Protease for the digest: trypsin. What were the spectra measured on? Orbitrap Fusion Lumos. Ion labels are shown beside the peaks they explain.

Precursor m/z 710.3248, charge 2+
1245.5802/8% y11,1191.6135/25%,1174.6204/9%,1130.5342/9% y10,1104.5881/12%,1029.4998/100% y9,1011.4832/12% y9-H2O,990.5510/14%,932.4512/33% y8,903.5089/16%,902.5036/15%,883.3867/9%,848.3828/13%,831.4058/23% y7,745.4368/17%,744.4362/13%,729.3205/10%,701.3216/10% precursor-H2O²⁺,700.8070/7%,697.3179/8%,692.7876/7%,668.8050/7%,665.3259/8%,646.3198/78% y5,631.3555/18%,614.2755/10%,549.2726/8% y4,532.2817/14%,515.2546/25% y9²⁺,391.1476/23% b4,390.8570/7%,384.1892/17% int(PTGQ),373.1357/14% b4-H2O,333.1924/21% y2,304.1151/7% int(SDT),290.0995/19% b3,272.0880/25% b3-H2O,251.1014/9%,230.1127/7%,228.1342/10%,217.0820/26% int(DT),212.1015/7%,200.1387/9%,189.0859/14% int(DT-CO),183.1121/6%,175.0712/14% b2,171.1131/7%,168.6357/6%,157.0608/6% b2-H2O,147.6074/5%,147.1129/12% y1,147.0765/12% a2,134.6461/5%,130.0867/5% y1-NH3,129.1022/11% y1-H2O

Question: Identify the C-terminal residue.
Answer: The residue is lysine (K).

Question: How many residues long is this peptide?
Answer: 13 residues.

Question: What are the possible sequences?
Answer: SSDTPTGQPSEWK, 99%

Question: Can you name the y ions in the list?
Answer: y1, y2, y4, y5, y7, y8, y9, y10 and y11.

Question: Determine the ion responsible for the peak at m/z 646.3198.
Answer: m/z 646.3198 is assigned as y5, that is, the last 5 residues (PSEWK), charge 1+.

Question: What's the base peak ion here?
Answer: The ion y9 gives the peak at m/z 1029.4998; it corresponds to the last 9 residues (PTGQPSEWK), charge 1+.

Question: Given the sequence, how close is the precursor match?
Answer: The error is +2.6 ppm relative to the theoretical m/z of 710.3230.